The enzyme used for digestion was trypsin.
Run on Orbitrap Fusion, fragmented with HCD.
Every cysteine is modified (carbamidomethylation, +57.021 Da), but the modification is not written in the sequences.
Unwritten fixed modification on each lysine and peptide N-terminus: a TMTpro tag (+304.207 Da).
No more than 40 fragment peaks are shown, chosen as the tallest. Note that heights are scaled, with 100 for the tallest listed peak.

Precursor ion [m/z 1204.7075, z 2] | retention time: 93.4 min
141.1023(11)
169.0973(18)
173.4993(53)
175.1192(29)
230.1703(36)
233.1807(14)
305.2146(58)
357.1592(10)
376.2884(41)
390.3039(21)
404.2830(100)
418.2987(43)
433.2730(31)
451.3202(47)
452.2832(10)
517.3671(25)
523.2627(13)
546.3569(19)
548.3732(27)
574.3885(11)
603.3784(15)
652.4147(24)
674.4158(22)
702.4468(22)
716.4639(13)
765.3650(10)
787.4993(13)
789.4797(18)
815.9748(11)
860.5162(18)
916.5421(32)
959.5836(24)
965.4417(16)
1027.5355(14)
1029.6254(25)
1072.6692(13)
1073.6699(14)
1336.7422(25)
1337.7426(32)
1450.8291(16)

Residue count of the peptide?
The peptide is 21 residues long.

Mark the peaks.
175.12: y1; 305.21: whole tag; 357.16: internal-PCV; 376.29: a1; 404.28: b1; 517.37: b2; 574.39: b3; 652.41: y6; 702.45: b4; 789.48: b5; 860.52: b6; 959.58: b7; 1072.67: b8; 1073.67: b8+i; 1336.74: y13; 1337.74: y13+i

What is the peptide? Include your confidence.
1. VIGQSAVLPCVASGLPAPVIR	99%

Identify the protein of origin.
Neogenin (Neo1, P97603), residues 230 to 250.

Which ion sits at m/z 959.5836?
The peak at m/z 959.5836 is assigned to b7, which represents the first 7 residues (VIGQSAV), charge 1+.

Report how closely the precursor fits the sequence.
The m/z calculates to 1204.7046, so the error is +2.4 ppm.